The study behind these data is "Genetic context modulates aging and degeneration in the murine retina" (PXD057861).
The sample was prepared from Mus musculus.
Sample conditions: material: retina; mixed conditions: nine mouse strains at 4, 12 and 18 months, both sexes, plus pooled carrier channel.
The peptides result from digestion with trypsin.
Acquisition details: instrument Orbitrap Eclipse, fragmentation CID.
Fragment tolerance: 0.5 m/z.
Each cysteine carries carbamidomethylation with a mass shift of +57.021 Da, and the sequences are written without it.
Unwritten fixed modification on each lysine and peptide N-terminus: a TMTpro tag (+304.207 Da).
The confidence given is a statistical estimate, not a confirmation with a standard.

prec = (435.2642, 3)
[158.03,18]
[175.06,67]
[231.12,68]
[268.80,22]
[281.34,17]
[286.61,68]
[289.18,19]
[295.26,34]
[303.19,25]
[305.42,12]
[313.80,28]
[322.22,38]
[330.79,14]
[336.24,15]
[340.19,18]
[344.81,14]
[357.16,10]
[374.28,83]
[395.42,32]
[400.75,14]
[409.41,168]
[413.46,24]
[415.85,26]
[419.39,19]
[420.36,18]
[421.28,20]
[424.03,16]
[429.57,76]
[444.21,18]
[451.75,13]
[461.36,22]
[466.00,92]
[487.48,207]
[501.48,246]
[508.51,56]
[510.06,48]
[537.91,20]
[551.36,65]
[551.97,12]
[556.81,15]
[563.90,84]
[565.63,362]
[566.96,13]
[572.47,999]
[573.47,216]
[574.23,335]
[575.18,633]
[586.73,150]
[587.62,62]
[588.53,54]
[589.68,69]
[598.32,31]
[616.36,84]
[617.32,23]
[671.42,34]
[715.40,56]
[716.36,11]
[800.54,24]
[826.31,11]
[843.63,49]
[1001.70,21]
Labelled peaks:
175.06 → y1
295.26 → b2^2+
303.19 → y2
374.28 → y3
409.41 → b4^2+
429.57 → prec-H2O^3+
461.36 → b1
466.00 → b5^2+
487.48 → y4
501.48 → b6^2+
565.63 → b7^2+
572.47 → b2-NH3
573.47 → b2-NH3 13C
616.36 → y5
617.32 → y5 13C
671.42 → b3-NH3
715.40 → y6
716.36 → y6 13C
800.54 → b4-NH3
843.63 → y7
1001.70 → b6
Peptide call: RQVEIAQR [0.99]
Modifications: only the fixed ones | Calculated monoisotopic mass: 1302.7693 Da | Mass error: +1.1 ppm | Matched intensity: 57% | Bond coverage: 7 of 7 | Source protein: Argininosuccinate synthase (Ass1, P16460) | Location: 101-108 | Species: Mus musculus | Observed mass: 1302.771 Da | Residues the ladder does not order: none